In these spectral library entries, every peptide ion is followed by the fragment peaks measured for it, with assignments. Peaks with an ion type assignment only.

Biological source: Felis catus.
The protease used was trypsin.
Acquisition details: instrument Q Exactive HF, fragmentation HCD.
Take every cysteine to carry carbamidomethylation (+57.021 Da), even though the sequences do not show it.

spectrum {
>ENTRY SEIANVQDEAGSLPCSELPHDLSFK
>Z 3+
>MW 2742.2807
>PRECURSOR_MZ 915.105
129.102 [301] "y1-18"
130.087 [86] "y1-17"
147.113 [157] "y1"
185.129 [107] "int. IA"
186.087 [200] "int. AN"
189.087 [373] "a2"
216.098 [91] "int. AGS"
217.082 [999] "b2"
228.135 [203] "int. VQ"
235.118 [87] "int. PH"
244.093 [173] "int. QD"
245.076 [86] "int. DE"
285.156 [167] "int. ANV"
294.181 [129] "y2"
299.172 [131] "int. IAN"
312.156 [121] "b3-18"
330.166 [335] "b3"
350.146 [164] "int. PHD"
373.136 [116] "int. QDE"
381.216 [134] "y3"
401.205 [110] "b4"
463.234 [95] "int. LPHD"
474.166 [164] "int. PCSE"
494.302 [185] "y4"
498.220 [140] "b5-17"
550.261 [91] "int. PHDLS"
587.249 [139] "int. PCSEL"
609.325 [130] "y5"
614.316 [100] "b6"
697.332 [85] "int. PHDLSF"
715.342 [222] "y12^2+"
746.390 [100] "y6"
825.428 [96] "y7-18"
843.437 [833] "y7"
956.519 [149] "y8"
1172.591 [119] "y10"
1429.679 [591] "y12"
}
Match confidence: 99%

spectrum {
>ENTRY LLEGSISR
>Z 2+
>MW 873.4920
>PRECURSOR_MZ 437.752
86.097 [999] "imm L/I"
102.055 [20] "imm E"
112.087 [20] "imm R-17"
158.092 [29] "y1-17"
175.119 [164] "y1"
199.181 [279] "a2"
227.176 [49] "b2"
245.124 [27] "y2-17"
262.152 [21] "y2"
274.104 [23] "int. EGS"
501.278 [91] "y5-18"
519.289 [130] "y5"
630.325 [27] "y6-18"
648.330 [173] "y6"
761.416 [25] "y7"
}
Match confidence: 99%

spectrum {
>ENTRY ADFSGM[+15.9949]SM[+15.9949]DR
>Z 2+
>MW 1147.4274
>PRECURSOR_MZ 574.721
120.081 [999] "imm F"
159.077 [102] "a2"
175.119 [170] "y1"
187.072 [109] "b2"
207.113 [73] "int. FS-28"
235.108 [121] "int. FS"
334.140 [22] "b3"
460.216 [24] "y4-64"
524.211 [74] "y4"
607.246 [32] "y5-64"
664.268 [148] "y6-64"
728.264 [81] "y6"
751.306 [200] "y7-64"
815.303 [103] "y7"
898.374 [27] "y8-64"
}
Match confidence: 99%

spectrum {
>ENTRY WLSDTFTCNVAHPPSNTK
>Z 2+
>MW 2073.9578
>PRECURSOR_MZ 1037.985
147.113 [31] "y1"
159.092 [131] "imm W"
203.067 [17] "int. SD"
221.129 [20] "int. TF-28"
248.160 [25] "y2"
249.124 [24] "int. TF"
272.176 [322] "a2"
286.105 [38] "int. SDT-18"
300.171 [94] "b2"
304.114 [64] "int. SDT"
362.204 [30] "y3"
387.205 [25] "b3"
396.189 [36] "int. PPSN"
449.236 [41] "y4"
475.197 [18] "int. TCNV"
497.236 [31] "int. PPSNT"
546.292 [129] "y5"
585.268 [18] "b5-18"
625.332 [106] "y6-18"
626.322 [60] "y6-17"
643.342 [999] "y6"
663.319 [17] "y12^2+"
762.389 [27] "y7-18"
780.402 [95] "y7"
851.439 [65] "y8"
888.408 [17] "y16^2+"
950.511 [24] "y9"
1064.547 [33] "y10"
1207.545 [20] "y11-17"
1224.576 [70] "y11"
1325.631 [88] "y12"
1404.636 [19] "a12"
1432.633 [39] "b12"
1472.688 [53] "y13"
1573.749 [29] "y14"
1688.773 [19] "y15"
1758.783 [19] "y16-17"
1775.808 [68] "y16"
}
Match confidence: 99%

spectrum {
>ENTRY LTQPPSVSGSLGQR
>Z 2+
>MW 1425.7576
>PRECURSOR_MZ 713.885
101.071 [429] "imm Q"
157.097 [79] "int. PS-28"
167.082 [77] "int. PS-18"
173.129 [151] "int. SL-28"
175.119 [135] "y1"
185.092 [111] "int. PS"
187.144 [66] "a2"
195.114 [42] "int. PP"
197.128 [253] "b2-18"
201.123 [96] "int. SL"
212.103 [53] "int. TQ-18"
215.139 [44] "b2"
226.120 [36] "int. QP"
230.114 [52] "int. TQ"
282.145 [50] "int. PPS"
325.187 [145] "b3-18"
360.200 [56] "y3"
381.214 [50] "int. PPSV"
494.265 [246] "y10^2+"
533.786 [42] "y11-18^2+"
542.792 [999] "y11^2+"
597.811 [103] "y12-18^2+"
617.338 [114] "y6"
704.370 [401] "y7"
803.441 [123] "y8"
890.471 [177] "y9"
969.507 [36] "y10-18"
987.523 [539] "y10"
1066.562 [40] "y11-18"
1067.550 [40] "y11-17"
1084.575 [802] "y11"
}
Match confidence: 99%